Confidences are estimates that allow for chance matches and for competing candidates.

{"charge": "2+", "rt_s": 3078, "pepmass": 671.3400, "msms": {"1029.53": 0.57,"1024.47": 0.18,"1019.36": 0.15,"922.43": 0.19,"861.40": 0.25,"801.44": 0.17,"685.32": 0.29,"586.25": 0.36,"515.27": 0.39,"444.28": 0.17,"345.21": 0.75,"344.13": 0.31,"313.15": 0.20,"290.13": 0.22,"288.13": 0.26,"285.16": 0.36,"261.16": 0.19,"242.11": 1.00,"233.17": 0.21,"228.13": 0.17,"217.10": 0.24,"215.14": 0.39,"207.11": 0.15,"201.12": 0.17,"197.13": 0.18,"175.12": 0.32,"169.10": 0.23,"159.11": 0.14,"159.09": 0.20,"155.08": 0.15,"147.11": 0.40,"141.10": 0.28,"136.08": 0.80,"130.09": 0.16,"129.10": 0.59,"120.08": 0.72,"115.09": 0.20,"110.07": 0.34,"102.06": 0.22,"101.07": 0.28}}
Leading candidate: SGPAPMDLEVPTK
Confidence: 99%
Modifications: none | Elemental formula: C58H96N14O20S | Theoretical neutral mass: 1340.6646 Da | Error: +0.6 ppm | Share of listed intensity explained: 47% | Cleavages seen: 6 of 12 | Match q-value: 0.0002 | Order not shown by the fragments: S1-P3, P5-M6, D7-E9, P11-T12
Interpreted peaks:
147.11  y1
345.21  y3
444.28  y4
801.44  y7
1029.53  y9
515.27  y9++
242.11  b3
313.15  b4
129.10  y1-H2O
130.09  y1-NH3
285.16  a4
344.13  internal-PMD
586.25  internal-PMDLE
685.32  internal-PMDLEV
102.06  imm(E)

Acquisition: The sample was sourced from Drosophila melanogaster. Proteolytic enzyme: trypsin. Fragmentation was carried out by HCD, with Q Exactive as the instrument.